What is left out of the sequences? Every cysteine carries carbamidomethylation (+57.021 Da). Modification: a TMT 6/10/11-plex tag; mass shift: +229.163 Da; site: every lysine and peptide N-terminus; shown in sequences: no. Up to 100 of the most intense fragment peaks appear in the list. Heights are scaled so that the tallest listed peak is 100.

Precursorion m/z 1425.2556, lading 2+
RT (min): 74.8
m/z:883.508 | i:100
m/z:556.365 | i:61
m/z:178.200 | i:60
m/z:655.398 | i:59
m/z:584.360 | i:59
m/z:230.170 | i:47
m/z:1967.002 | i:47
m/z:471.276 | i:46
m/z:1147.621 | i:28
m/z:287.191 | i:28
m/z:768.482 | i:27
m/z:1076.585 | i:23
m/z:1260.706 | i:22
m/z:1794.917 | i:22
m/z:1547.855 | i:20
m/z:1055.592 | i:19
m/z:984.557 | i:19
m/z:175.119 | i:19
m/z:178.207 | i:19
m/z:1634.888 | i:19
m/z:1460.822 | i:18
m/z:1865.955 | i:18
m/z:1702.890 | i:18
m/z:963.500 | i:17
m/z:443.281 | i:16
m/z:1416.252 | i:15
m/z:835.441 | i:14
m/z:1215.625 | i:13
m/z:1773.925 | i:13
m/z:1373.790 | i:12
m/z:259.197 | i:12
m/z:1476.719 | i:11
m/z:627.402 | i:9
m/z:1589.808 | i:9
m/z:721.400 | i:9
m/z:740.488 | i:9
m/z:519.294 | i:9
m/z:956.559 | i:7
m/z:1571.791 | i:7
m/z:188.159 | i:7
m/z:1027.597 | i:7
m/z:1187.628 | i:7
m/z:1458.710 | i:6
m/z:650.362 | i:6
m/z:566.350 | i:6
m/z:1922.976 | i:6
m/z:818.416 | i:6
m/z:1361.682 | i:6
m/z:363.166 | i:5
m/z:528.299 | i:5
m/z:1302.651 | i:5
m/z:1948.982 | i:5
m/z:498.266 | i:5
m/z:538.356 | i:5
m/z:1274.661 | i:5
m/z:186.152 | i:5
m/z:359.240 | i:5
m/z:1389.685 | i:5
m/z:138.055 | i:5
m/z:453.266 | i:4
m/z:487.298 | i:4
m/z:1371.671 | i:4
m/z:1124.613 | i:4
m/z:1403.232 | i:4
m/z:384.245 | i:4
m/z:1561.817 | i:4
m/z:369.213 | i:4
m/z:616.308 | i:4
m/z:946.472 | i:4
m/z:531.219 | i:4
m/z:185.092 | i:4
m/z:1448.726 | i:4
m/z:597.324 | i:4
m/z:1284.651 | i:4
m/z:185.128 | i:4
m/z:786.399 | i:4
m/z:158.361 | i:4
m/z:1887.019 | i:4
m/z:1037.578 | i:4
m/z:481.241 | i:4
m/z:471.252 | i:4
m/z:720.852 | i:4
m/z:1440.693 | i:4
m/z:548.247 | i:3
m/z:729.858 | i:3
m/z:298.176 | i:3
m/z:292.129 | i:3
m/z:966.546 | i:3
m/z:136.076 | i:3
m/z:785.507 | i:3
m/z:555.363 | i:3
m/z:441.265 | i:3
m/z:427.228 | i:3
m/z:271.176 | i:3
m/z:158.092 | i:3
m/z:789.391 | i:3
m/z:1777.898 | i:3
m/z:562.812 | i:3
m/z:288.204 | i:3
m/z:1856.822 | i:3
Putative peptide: GPSIALDTACSSSLLALQNAYQAIR - very high
Modifications: only the fixed ones; Theoretical neutral mass: 2848.4956 Da; Error: +0.4 ppm; Explained intensity: 84%; Source protein: Fatty acid synthase (Fasn, P19096); Taxon: Mus musculus; Neutral mass: 2848.497 Da
Interpreted peaks: {"y1": 175.119, "y2": 288.204, "y3": 359.240, "y4": 487.298, "y5": 650.362, "y6": 721.400, "y7": 835.441, "y8": 963.500, "y9": 1076.585, "y10": 1147.621, "y11": 1260.706, "y12": 1373.790, "y13": 1460.822, "y14": 1547.855, "y15": 1634.888, "y16": 1794.917, "y17": 1865.955, "y18": 1967.002, "b1": 287.191, "b2": 384.245, "b3": 471.276, "b4": 584.360, "b5": 655.398, "b6": 768.482, "b7": 883.508, "b8": 984.557, "b9": 1055.592, "b10": 1215.625, "b11": 1302.651, "b12": 1389.685, "b13": 1476.719, "b14": 1589.808, "b15": 1702.890, "b16": 1773.925, "b17": 1887.019, "y1-NH3": 158.092, "y2-NH3": 271.176, "y7-NH3": 818.416, "y8-NH3": 946.472, "y16-NH3": 1777.898, "y18-H2O": 1948.982, "b3-H2O": 453.266, "b4-H2O": 566.350, "b8-H2O": 966.546, "b9-H2O": 1037.578, "b11-H2O": 1284.651, "b12-H2O": 1371.671, "b13-H2O": 1458.710, "b14-H2O": 1571.791, "a1": 259.197, "a3": 443.281, "a4": 556.365, "a5": 627.402, "a6": 740.488, "a8": 956.559, "a9": 1027.597, "a10": 1187.628, "a11": 1274.661, "a13": 1448.726, "a14": 1561.817, "precursor-H2O^2": 1416.252, "int PS": 185.092, "int IA": 185.128, "int YQ": 292.129, "int PSI": 298.176, "int AYQ": 363.166, "int PSIA": 369.213, "int ALQN": 427.228, "int PSIALD": 597.324, "immonium Y": 136.076, "intact tag": 230.170}

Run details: Sample from Mus musculus. Recorded for this sample: run type: fraction series; material: liver; genotype: Hlcs floxed; time: 24 h fasted; tmt mix: eGFP-injected control and iCre-injected Hlcs liver knockout; fraction: 10. Protease used: trypsin. Data were collected with HCD fragmentation on Orbitrap Fusion Lumos.